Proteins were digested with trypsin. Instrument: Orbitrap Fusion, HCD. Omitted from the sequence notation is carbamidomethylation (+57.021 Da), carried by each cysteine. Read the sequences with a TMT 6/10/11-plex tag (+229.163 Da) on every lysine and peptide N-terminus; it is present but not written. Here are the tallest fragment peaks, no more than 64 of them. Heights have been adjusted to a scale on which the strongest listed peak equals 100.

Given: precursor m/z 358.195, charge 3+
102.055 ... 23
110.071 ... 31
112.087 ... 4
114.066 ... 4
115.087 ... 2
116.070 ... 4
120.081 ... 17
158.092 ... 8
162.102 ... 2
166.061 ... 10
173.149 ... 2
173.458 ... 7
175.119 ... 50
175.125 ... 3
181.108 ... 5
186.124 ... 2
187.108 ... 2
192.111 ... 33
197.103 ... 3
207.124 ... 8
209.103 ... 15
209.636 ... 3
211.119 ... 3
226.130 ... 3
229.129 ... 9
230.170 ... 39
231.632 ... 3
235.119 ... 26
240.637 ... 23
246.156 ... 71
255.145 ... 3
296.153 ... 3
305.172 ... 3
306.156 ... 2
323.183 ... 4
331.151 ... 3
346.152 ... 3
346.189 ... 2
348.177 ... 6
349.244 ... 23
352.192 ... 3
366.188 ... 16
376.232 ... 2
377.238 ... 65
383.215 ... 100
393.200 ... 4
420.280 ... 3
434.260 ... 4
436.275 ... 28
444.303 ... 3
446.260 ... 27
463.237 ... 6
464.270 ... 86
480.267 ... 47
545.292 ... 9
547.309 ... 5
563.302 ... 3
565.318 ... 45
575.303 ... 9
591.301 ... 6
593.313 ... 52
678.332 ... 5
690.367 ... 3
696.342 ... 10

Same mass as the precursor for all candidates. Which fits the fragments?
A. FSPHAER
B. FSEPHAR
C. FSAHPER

FSEPHAR, listed as B. How many b and y ions does each candidate match? 4 for A, 11 for B and 4 for C.

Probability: 0.99
Assigned peaks:
ion	m/z
immonium E	102.055
immonium H	110.071
immonium R-17	112.087
immonium F	120.081
y1-17	158.092
y1	175.119
int HA-28	181.108
y3(2+)	192.111
int PH-28	207.124
int HA	209.103
y2-17	229.129
intact tag	230.170
int PH	235.119
y4(2+)	240.637
y2	246.156
y5-18(2+)	296.153
int PHA	306.156
a1	349.244
precursor-18(3+)	352.192
y3-17	366.188
b1	377.238
y3	383.215
a2	436.275
b2-18	446.260
y4-17	463.237
b2	464.270
y4	480.267
a3	565.318
b3-18	575.303
y5-18	591.301
b3	593.313
y6-18	678.332
b4	690.367
y6	696.342